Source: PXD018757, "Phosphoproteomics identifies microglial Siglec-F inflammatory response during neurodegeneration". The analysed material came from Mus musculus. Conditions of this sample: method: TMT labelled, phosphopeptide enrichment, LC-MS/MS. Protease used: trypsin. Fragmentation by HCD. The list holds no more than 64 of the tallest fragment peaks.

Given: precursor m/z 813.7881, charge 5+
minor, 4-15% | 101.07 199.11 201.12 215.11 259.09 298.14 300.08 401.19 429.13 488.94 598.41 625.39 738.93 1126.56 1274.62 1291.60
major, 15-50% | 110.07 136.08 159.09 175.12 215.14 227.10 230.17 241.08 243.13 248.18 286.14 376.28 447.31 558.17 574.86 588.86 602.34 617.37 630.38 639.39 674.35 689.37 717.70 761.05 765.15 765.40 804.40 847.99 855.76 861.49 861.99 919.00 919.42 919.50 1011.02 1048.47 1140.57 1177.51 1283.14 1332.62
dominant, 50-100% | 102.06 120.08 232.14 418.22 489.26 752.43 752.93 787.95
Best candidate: [TMT6plex]-RRPHSLSITPEAFDS[Phospho]DEELGDILEEDDSLAWGR (confidence 99%)
Formula: C169[13C]4H268N46[15N]O64P
Precursor error: +0.9 ppm
Explained intensity: 70%
Bond coverage: 16 of 32
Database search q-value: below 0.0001
Source protein: Protein bassoon (Bsn, O88737)
Location: 775-807
Organism: Mus musculus
Fragment assignments: 175.12 [y1], 232.14 [y2], 418.22 [y3], 489.26 [y4], 602.34 [y5], 689.37 [y6], 804.40 [y7], 919.42 [y8], 1048.47 [y9], 1177.51 [y10], 588.86 [b8^2+], 639.39 [b9^2+], 752.43 [b11^2+], 787.95 [b12^2+], 861.49 [b13^2+], 919.00 [b14^2+], 215.11 [y2-17], 401.19 [y3-17], 630.38 [b9-18^2+], 1011.02 [b16-98^2+], 199.11 [internal TP], 201.12 [internal SL], 215.14 [internal IT], 227.10 [internal PE], 241.08 [internal EE-18], 243.13 [internal EL], 259.09 [internal EE], 286.14 [internal LGD], 298.14 [internal PEA], 102.06 [immonium E], 110.07 [immonium H], 120.08 [immonium F], 159.09 [immonium W], 230.17 [intact tag], 752.93 [b11^2+ iso1], 861.99 [b13^2+ iso1], 919.50 [b14^2+ iso1]